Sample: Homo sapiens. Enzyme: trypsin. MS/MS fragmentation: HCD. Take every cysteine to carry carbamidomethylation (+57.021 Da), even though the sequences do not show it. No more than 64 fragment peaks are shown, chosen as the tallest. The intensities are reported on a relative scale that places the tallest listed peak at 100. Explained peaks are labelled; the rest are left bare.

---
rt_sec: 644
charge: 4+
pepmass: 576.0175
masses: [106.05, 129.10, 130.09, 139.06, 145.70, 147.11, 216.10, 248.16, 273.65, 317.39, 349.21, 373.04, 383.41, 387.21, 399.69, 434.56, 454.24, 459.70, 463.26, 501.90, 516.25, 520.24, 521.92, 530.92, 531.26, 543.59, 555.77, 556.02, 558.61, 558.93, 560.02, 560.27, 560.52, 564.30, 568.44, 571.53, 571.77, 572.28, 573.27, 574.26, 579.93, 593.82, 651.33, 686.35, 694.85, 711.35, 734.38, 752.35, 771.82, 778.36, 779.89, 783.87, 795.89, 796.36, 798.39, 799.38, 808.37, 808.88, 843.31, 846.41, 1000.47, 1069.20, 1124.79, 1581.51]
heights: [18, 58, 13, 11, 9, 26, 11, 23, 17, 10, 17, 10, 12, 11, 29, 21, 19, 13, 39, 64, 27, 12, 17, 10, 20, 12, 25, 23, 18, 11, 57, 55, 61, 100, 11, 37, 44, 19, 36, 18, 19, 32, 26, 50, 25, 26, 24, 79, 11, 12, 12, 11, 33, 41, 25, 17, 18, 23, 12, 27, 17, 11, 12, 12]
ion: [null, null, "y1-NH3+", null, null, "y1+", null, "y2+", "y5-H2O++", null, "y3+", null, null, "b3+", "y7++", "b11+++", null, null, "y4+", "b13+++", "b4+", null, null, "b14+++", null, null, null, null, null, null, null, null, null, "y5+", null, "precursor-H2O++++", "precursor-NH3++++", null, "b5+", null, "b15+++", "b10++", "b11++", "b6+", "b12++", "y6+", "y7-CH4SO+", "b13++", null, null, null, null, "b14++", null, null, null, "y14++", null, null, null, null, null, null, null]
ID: RTEEGLKDKEDSDSM[+15.9949]TNTTK (high, 99%)
Molecular formula: C90H153N27O41S | Precursor error: -1.3 ppm | Bond coverage: 14 of 19 | Protein match: Protein AHNAK2 (AHNAK2, Q8IVF2) | Protein positions: 628-647 | Observed mass: 2300.041 Da